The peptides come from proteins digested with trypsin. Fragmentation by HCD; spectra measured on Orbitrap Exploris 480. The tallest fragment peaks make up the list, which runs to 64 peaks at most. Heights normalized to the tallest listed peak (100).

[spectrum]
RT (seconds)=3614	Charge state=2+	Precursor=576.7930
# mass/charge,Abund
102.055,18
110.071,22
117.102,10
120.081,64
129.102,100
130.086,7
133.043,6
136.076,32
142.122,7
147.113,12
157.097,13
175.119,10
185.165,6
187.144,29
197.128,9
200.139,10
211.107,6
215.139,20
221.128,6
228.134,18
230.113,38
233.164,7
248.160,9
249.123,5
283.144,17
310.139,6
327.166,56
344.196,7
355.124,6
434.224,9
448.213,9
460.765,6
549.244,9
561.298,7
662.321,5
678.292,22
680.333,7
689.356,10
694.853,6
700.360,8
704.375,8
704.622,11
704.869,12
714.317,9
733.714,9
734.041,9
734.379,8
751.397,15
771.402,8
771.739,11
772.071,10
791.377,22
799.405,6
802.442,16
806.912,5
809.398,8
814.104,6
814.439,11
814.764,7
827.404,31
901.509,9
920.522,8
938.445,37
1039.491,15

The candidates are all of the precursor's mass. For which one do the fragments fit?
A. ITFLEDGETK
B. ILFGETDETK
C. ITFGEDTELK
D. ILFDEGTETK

Option A, ITFLEDGETK.

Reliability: 0.99
Fragment matches: y1-H2O 129.10; immonium F 120.08; y8 938.45; a2 187.14; y6 678.29; y7 791.38; b2 215.14; immonium E 102.06; y9 1039.49; y1 147.11; y2 248.16; b2-H2O 197.13; y4 434.22; y1-NH3 130.09; b3-H2O 344.20
Likely also present: VQIEDDKVLQISGER (3+, m/z 576.97): y1 175.12; b2 228.13; y4 448.21; y5 561.30; y6 689.36; y7 802.44; y8 901.51